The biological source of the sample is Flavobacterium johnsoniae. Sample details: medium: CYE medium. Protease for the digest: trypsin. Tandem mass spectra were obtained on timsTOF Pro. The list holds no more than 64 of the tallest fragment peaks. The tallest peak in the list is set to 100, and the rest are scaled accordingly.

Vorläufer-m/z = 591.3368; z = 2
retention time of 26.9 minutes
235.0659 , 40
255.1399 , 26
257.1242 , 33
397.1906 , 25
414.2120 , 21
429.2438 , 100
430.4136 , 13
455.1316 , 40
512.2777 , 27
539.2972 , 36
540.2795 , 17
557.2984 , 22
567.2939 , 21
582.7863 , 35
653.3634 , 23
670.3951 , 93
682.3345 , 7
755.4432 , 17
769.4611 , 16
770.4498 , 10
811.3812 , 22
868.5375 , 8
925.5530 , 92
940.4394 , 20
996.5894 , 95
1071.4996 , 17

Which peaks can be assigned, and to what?
b(3) = 257.1242 | y(4) = 429.2438 | b(6) = 512.2777 | y(5)-NH3 = 540.2795 | y(5) = 557.2984 | y(6)-NH3 = 653.3634 | y(6) = 670.3951 | y(7) = 769.4611 | y(8) = 868.5375 | y(9) = 925.5530 | y(10) = 996.5894

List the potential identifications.
NAAGVVIQPNAK (secure, 99%)

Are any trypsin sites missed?
Count: 0.

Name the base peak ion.
mz=429.2438; ion=y(4); description=the last 4 residues (PNAK), charge 1+

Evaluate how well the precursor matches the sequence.
Calculation gives m/z 591.3355, hence an error of +2.2 ppm.